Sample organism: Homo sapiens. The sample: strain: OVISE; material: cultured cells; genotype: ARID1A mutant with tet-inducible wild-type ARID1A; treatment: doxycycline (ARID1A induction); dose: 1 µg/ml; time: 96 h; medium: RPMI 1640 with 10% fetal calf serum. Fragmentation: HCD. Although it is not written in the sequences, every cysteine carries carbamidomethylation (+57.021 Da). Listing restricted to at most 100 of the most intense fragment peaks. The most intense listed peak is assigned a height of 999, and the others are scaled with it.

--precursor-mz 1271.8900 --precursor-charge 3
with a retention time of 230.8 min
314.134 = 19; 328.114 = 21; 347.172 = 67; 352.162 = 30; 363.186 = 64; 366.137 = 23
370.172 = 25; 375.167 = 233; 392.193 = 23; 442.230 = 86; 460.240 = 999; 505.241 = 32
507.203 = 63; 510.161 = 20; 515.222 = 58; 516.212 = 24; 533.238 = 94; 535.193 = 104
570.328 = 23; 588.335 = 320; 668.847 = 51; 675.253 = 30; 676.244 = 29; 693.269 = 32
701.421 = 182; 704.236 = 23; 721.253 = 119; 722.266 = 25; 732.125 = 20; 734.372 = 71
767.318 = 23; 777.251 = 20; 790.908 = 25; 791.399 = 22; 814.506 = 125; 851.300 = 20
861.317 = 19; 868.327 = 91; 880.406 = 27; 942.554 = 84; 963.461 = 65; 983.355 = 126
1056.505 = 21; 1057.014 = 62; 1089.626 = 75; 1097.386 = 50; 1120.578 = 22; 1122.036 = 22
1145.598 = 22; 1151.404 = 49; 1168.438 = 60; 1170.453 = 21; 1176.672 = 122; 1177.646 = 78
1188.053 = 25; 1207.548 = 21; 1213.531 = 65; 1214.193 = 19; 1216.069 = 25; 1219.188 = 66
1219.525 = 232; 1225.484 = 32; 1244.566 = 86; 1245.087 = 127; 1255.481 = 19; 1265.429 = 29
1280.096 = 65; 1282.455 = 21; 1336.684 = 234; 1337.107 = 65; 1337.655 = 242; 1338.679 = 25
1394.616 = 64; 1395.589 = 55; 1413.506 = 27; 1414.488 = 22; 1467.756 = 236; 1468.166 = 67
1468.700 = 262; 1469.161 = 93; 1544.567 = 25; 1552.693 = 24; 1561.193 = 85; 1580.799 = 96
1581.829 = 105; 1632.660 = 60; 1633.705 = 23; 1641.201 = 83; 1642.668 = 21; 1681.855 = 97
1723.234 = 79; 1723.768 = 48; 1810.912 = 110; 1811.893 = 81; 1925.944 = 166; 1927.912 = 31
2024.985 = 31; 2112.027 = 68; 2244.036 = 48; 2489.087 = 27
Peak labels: 363.186 -> y3 +SEK; 460.240 -> y4 +P; 588.335 -> y5 +K; 701.421 -> y6 +L; 814.506 -> y7 +I; 942.554 -> y8 +Q; 1089.626 -> y9 +F; 1176.672 -> y10 +S; 1336.684 -> y11 +C; 668.847 -> y11++; 1467.756 -> y12 +M; 734.372 -> y12++; 1580.799 -> y13 +L; 790.908 -> y13++; 1681.855 -> y14 +T; 1810.912 -> y15 +E; 1925.944 -> y16 +D; 963.461 -> y16++; 2024.985 -> y17 +V; 2112.027 -> y18 +S; 1056.505 -> y18++; 1122.036 -> y19++ +M; 1216.069 -> y21++ +GM; 1244.566 -> y22++ +G; 1280.096 -> y23++ +A; 1337.107 -> y24++ +N; 1394.616 -> y25++ +D; 1468.166 -> y26++ +F; 1561.193 -> y28++ +GE; 1641.201 -> y29++ +C; 1219.188 -> y32+++ +PNY; 370.172 -> b4; 533.238 -> b5 +Y; 693.269 -> b6 +C; 1255.481 -> b11; 442.230 -> y4-H2O; 570.328 -> y5-H2O; 1207.548 -> y21-NH3++; 1552.693 -> y28-NH3++; 352.162 -> b4-H2O; 515.222 -> b5-H2O; 516.212 -> b5-NH3; 675.253 -> b6-H2O; 676.244 -> b6-NH3; 861.317 -> b8-H2O; 505.241 -> a5; 314.134 -> internal-PSE; 375.167 -> internal-PNY; 510.161 -> internal-YCGE; 535.193 -> internal-PNYC; 721.253 -> internal-PNYCGE; 1219.525 -> y32+++ M+1
Sequence: SAPNYCGEFDNAGGMMSVDETLMCSFQILKPSEK [99%]
PTMs: only the fixed ones | Chemical formula: C161H249N41O56S5 | Theoretical neutral mass: 3812.6500 Da | Precursor mass error: -0.5 ppm | Backbone bonds with an ion: 27 of 33 | From protein: Serine/threonine-protein phosphatase PP1-beta catalytic subunit (PPP1CB, P62140) | Location: 267-300 | Taxon: Homo sapiens | Order not fixed by the main ion series: S1-A2, P3-N4, G7-E8, G14-M15, S32-K34